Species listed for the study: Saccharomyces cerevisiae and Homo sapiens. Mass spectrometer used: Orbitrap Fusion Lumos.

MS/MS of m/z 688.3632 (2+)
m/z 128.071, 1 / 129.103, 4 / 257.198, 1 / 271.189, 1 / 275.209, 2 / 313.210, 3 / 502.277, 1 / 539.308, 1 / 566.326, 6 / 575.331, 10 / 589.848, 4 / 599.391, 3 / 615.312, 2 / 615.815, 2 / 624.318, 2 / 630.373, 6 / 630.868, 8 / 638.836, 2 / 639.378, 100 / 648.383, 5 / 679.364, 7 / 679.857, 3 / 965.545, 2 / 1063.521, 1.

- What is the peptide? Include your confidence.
  * RRPEAS(+79.97)PVQKK, probability 0.99

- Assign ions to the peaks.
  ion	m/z
y1-H2O	129.103
y2-H2O	257.198
y2	275.209
b2	313.210
b9-H3PO4^2	502.277
b4	539.308
b10-H3PO4^2	566.326
y5	599.391
b10^2	615.312
b10^2+i	615.815
parent-H3PO4^2	639.378
parent-H2O^2	679.364
parent-NH3^2	679.857
y9-H3PO4	965.545
y9	1063.521

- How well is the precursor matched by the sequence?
  Theoretical m/z 688.3639; mass error -1.1 ppm.

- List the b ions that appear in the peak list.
  b2, b4 and b10.